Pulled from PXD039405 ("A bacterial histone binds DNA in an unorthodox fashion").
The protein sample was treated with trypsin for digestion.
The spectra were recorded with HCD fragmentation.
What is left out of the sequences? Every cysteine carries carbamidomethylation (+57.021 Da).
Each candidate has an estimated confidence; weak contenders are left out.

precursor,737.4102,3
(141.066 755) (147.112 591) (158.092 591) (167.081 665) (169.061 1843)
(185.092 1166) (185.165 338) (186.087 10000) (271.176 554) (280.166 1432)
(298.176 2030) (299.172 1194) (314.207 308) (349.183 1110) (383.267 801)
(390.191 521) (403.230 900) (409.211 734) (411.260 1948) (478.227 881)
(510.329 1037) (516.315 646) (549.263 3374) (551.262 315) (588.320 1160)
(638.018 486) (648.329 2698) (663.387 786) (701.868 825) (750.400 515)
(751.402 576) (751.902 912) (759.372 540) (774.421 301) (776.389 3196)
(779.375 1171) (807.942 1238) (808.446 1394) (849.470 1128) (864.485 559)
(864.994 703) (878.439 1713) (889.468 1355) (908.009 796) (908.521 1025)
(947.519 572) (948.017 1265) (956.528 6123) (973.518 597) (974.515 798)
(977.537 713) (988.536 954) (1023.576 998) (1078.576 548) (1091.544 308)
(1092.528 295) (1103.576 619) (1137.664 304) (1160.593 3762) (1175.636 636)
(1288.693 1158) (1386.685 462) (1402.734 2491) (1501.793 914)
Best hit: ANIPSILVNKGDVIQVAESSR
Confidence: secure, 99%
Modified residues: none | Chemical formula: C95H164N28O32 | Error: +1.0 ppm | Matched intensity: 76% | Backbone bonds with an ion: 17 of 20 | Measured neutral mass: 2209.209 Da
Ions assigned: 158.092 (a2), 167.081 (internal-PS-H2O), 169.061 (b2-NH3), 185.092 (internal-PS), 186.087 (b2), 271.176 (a3), 280.166 (internal-IPS-H2O), 298.176 (internal-IPS), 299.172 (b3), 314.207 (internal-SIL), 349.183 (y3), 411.260 (internal-IPSI), 478.227 (y4), 510.329 (internal-PSILV), 549.263 (y5), 638.018 (y18+++), 648.329 (y6), 701.868 (y13++), 751.402 (y14++), 751.902 (y14++ isotope), 759.372 (y7-NH3), 776.389 (y7), 807.942 (y15++), 808.446 (y15++ isotope), 864.485 (y16++), 864.994 (y16++ isotope), 889.468 (y8), 908.009 (y17++), 947.519 (y18-H2O++), 948.017 (y18-NH3++), 956.528 (y18++), 988.536 (y9), 1103.576 (y10), 1160.593 (y11), 1288.693 (y12), 1402.734 (y13), 1501.793 (y14)